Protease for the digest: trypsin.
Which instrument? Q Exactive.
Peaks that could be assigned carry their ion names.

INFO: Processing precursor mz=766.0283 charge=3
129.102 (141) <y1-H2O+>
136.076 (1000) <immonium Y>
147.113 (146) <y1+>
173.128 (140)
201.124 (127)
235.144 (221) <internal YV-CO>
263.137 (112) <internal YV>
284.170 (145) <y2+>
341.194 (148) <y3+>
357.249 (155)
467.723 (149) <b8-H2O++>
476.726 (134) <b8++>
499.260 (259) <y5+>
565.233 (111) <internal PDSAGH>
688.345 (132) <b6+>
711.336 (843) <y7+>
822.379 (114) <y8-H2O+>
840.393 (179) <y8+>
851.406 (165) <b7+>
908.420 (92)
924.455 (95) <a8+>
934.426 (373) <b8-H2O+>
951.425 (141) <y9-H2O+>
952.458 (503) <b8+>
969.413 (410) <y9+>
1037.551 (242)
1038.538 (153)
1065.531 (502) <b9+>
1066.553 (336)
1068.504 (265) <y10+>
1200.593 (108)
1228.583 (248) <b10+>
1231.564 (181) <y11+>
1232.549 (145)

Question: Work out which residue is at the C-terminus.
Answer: K (lysine).

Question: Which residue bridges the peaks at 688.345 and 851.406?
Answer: Peak-to-peak difference 163.061; matches tyrosine (Y), residue mass 163.063.

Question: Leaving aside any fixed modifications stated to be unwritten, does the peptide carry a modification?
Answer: No, none to report.

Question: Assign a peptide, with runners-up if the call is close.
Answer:
#1 AERPSFYTIYVEEPDSAGHK: 99%

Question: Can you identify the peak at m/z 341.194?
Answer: m/z 341.194 is labelled y3+, which refers to the last 3 residues (GHK), charge 1+.